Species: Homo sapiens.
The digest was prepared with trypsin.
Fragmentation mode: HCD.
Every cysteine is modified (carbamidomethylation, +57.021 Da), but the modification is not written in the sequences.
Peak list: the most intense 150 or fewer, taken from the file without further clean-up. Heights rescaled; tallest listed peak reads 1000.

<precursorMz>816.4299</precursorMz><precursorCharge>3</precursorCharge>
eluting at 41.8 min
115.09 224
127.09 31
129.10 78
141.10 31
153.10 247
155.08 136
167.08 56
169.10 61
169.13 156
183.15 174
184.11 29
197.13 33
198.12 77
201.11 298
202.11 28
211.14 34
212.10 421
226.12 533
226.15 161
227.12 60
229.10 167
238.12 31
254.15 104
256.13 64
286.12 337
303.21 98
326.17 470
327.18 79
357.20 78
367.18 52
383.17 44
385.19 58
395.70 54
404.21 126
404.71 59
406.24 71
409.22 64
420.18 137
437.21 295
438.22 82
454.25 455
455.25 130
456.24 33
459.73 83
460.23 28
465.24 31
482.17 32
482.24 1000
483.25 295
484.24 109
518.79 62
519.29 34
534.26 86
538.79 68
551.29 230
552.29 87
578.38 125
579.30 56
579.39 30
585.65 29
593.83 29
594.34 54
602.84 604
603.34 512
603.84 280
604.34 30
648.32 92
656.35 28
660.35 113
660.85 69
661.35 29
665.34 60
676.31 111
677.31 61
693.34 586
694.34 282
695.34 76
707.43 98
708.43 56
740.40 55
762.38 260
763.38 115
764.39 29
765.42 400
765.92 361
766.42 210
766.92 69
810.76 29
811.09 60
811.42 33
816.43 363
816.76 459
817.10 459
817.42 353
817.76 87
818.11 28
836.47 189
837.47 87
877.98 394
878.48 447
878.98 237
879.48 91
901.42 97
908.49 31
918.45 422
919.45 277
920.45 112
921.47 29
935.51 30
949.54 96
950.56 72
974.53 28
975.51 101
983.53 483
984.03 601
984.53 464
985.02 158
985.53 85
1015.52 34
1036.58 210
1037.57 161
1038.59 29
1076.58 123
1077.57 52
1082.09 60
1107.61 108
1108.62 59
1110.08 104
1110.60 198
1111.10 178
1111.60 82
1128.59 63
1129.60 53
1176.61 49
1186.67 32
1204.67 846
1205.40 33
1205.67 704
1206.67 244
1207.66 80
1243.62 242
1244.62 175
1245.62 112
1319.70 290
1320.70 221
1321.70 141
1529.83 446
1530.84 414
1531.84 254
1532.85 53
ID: PMGPVPNPQPIDPASLEEFKRK (confident, 99%)
Modified residues: none
Monoisotopic mass: 2446.2679 Da
Source protein: Plasmalemma vesicle-associated protein (PLVAP, Q9BX97)
Precursor neutral mass: 2446.268 Da
Order taken from the database: P1-M2, P8-Q9, P10-I11, F19-K20, R21-K22
Annotated peaks: 127.09 -> internal GP-CO; 129.10 -> y1-H2O; 141.10 -> internal PA-CO; 155.08 -> internal GP; 169.10 -> internal PA; 169.13 -> internal PV-CO; 183.15 -> internal PI-CO; 184.11 -> internal PN-CO; 197.13 -> internal PV; 198.12 -> internal PQ-CO; 201.11 -> a2; 202.11 -> a2 isotope; 211.14 -> internal PI; 212.10 -> internal PN; 226.12 -> internal PQ; 227.12 -> internal PQ isotope; 229.10 -> b2; 238.12 -> internal PAS-H2O; 254.15 -> internal GPV; 256.13 -> internal PAS; 286.12 -> b3; 303.21 -> y2; 326.17 -> internal PID; 327.18 -> internal PID isotope; 383.17 -> b4; 385.19 -> internal MGPV; 437.21 -> internal PNPQ; 438.22 -> internal PNPQ isotope; 454.25 -> a5; 455.25 -> a5 isotope; 482.24 -> b5; 483.25 -> b5 isotope; 518.79 -> y8^2+; 519.29 -> y8^2+ isotope; 534.26 -> internal EEFK; 551.29 -> internal PQPID; 552.29 -> internal PQPID isotope; 578.38 -> y4; 579.30 -> b6; 593.83 -> y10-H2O^2+; 602.84 -> y10^2+; 603.34 -> y10^2+ isotope; 603.84 -> y10^2+ 2nd isotope; 604.34 -> y10^2+ 3rd isotope; 660.35 -> y11^2+; 660.85 -> y11^2+ isotope; 676.31 -> b7-NH3; 677.31 -> b7-NH3 isotope; 693.34 -> b7; 694.34 -> b7 isotope; 695.34 -> b7 2nd isotope; 707.43 -> y5; 708.43 -> y5 isotope; 740.40 -> y20^3+; 765.42 -> y13^2+; 765.92 -> y13^2+ isotope; 766.42 -> y13^2+ 2nd isotope; 766.92 -> y13^2+ 3rd isotope; 810.76 -> precursor-NH3^3+; 811.09 -> precursor-NH3^3+ isotope; 811.42 -> precursor-NH3^3+ 2nd isotope; 816.43 -> precursor^3+; 816.76 -> precursor^3+ isotope; 817.10 -> precursor^3+ 2nd isotope; 836.47 -> y6; 837.47 -> y6 isotope; 877.98 -> y15^2+; 878.48 -> y15^2+ isotope; 878.98 -> y15^2+ 2nd isotope; 879.48 -> y15^2+ 3rd isotope; 901.42 -> b9-NH3; 918.45 -> b9; 919.45 -> b9 isotope; 949.54 -> y7; 974.53 -> y17-H2O^2+; 983.53 -> y17^2+; 984.03 -> y17^2+ isotope; 984.53 -> y17^2+ 2nd isotope; 985.02 -> y17^2+ 3rd isotope; 1036.58 -> y8; 1107.61 -> y9; 1108.62 -> y9 isotope; 1110.08 -> y20^2+; 1128.59 -> b11; 1129.60 -> b11 isotope; 1186.67 -> y10-H2O; 1204.67 -> y10; 1205.67 -> y10 isotope; 1206.67 -> y10 2nd isotope; 1243.62 -> b12; 1244.62 -> b12 isotope; 1245.62 -> b12 2nd isotope; 1319.70 -> y11; 1320.70 -> y11 isotope; 1321.70 -> y11 2nd isotope; 1529.83 -> y13; 1530.84 -> y13 isotope; 1531.84 -> y13 2nd isotope; 1532.85 -> y13 3rd isotope